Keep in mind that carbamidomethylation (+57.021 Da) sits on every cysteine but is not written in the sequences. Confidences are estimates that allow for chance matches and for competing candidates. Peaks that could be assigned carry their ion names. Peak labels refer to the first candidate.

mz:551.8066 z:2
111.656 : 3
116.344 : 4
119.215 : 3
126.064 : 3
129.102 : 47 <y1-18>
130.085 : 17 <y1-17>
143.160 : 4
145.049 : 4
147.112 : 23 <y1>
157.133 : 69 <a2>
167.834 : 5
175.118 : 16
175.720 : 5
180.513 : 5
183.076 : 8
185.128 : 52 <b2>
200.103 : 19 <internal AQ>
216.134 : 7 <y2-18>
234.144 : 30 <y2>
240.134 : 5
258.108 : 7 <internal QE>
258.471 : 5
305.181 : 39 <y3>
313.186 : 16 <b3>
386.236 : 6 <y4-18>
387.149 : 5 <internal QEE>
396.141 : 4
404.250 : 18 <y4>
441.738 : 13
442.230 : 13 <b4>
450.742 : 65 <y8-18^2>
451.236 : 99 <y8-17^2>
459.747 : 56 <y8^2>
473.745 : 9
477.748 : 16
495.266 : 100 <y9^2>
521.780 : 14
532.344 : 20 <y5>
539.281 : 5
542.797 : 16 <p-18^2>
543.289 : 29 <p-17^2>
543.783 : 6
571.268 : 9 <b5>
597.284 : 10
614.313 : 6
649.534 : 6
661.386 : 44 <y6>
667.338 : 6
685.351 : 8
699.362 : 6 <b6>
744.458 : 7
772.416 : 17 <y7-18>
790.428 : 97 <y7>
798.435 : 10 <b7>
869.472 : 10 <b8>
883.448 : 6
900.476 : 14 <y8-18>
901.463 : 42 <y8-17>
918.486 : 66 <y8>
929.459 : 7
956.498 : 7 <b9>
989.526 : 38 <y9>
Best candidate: LAQEEKVASK [0.99]
Modifications: none; Molecular formula: C47H83N13O17; Error: -3.9 ppm; Matched intensity: 85%; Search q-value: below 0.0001; Neutral mass: 1101.599 Da; Stretches of unproven order: none

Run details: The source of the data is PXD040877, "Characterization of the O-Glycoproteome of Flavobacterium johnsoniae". Sample organism: Flavobacterium johnsoniae UW101. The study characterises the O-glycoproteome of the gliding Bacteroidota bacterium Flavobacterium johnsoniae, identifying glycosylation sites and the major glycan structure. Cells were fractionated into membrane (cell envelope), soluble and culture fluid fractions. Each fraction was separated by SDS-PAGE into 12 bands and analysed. Sample conditions: strain: UW101; extract: SDS-PAGE gel bands, trypsin digest. The proteins underwent trypsin digestion. Instrument = Orbitrap Fusion Lumos.